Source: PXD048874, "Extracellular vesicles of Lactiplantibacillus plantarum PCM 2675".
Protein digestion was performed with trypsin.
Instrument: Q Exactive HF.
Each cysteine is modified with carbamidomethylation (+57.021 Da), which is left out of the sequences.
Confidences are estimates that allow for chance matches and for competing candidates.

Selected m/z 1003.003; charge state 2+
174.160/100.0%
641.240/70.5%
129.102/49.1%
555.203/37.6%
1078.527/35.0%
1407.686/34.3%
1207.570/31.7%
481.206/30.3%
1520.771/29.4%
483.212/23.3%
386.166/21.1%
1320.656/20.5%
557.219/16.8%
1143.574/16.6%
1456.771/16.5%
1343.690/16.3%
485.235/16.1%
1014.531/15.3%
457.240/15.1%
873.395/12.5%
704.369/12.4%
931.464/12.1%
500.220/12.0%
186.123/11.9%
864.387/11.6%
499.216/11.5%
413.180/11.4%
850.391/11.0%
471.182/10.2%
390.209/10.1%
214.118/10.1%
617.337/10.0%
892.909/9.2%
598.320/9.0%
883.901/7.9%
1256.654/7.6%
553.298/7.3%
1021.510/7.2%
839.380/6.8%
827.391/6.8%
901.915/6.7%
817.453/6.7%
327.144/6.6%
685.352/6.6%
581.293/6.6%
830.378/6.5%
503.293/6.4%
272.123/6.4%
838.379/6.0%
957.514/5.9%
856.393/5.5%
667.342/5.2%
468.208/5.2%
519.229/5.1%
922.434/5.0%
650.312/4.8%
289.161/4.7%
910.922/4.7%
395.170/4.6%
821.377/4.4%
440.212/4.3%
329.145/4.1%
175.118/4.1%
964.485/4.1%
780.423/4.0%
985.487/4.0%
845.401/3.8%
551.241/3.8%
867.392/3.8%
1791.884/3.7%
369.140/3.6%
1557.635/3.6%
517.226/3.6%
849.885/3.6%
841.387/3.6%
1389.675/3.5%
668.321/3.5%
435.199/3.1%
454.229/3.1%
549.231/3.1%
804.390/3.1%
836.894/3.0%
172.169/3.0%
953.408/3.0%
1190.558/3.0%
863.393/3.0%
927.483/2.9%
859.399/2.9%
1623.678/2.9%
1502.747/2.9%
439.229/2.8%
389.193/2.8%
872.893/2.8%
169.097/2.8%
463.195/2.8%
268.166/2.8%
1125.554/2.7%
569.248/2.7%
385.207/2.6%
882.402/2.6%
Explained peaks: y1 = 175.118; a2 = 186.123; b2 = 214.118; int. VDG = 272.123; y2 = 289.161; b3 = 329.145; b4-NH3 = 369.140; int. DGVL = 385.207; b4 = 386.166; y3 = 390.209; a5 = 457.240; b5-NH3 = 468.208; b5 = 485.235; y4 = 503.293; b6-NH3 = 581.293; b6 = 598.320; y5 = 617.337; b7-H2O = 667.342; b7-NH3 = 668.321; b7 = 685.352; y6 = 704.369; b8-H2O = 780.423; y7 = 817.453; b9 = 927.483; y9-CH4SO = 957.514; y8 = 964.485; y10-CH4SO = 1014.531; y9 = 1021.510; y10 = 1078.527; y11-CH4SO = 1143.574; y11 = 1207.570; y12-CH4SO = 1256.654; y12 = 1320.656; y13-CH4SO = 1343.690; y13-H2O = 1389.675; y13 = 1407.686; y14-CH4SO = 1456.771; y14 = 1520.771; y17 = 1791.884
Peptide: NVDGVLSLEGGM[+15.9949]LSNLTNR
Match confidence: 0.99
Close rivals: none found
Mods: oxidation on M12
Chemical formula: C82H141N25O31S
Calculated monoisotopic mass: 2003.9946 Da
Neutral mass: 2003.991 Da
Residues the ladder does not order: N1-V2